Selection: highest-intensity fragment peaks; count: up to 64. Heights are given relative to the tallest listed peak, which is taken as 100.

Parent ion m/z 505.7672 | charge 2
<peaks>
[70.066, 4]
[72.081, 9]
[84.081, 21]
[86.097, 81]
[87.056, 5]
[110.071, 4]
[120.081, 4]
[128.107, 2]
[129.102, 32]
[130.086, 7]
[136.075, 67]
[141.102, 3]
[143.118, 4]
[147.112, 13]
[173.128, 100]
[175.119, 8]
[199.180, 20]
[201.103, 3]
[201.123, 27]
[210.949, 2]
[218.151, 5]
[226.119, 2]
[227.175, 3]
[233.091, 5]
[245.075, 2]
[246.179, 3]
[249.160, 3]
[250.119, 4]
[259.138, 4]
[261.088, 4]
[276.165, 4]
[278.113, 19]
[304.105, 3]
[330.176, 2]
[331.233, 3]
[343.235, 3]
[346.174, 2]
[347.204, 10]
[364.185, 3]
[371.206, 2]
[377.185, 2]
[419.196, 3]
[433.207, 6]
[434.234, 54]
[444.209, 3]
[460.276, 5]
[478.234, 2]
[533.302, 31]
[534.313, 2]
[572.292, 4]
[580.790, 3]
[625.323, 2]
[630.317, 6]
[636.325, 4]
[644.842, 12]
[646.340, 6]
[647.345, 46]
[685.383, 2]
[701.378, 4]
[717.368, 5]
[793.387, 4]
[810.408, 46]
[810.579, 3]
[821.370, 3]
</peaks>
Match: SLYNVSATR
Conf.: 99%
Other possibilities: none in contention
Modified residues: none
Chemical formula: C43H71N13O15
Theoretical neutral mass: 1009.5193 Da
Error: +0.6 ppm
Matched intensity: 70%
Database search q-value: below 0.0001
Order taken from the database: S1-L2
Peaks accounted for:
  72.081 imm. V
  86.097 imm. L/I
  87.056 imm. N
  136.075 imm. Y
  173.128 a2
  175.119 y1
  201.123 b2
  250.119 internal YN-CO
  259.138 y2-NH3
  276.165 y2
  278.113 internal YN
  330.176 y3-NH3
  346.174 b3-H2O
  347.204 y3
  364.185 b3
  434.234 y4
  478.234 b4
  533.302 y5
  630.317 y6-NH3
  647.345 y6
  793.387 y7-NH3
  810.408 y7

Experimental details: Sample from Maribacter sp. MAR_2009_72. Experimental condition: strain: MAR_2009_72 (DSM 29384); material: cells; medium: HaHa_100V with 0.3 g/L casamino acids; treatment: galactose; dose: 2 g/L; time: harvest at OD600 0.25. Peptides were generated by digestion with trypsin. Fragment spectra were generated by HCD and measured on Q Exactive HF.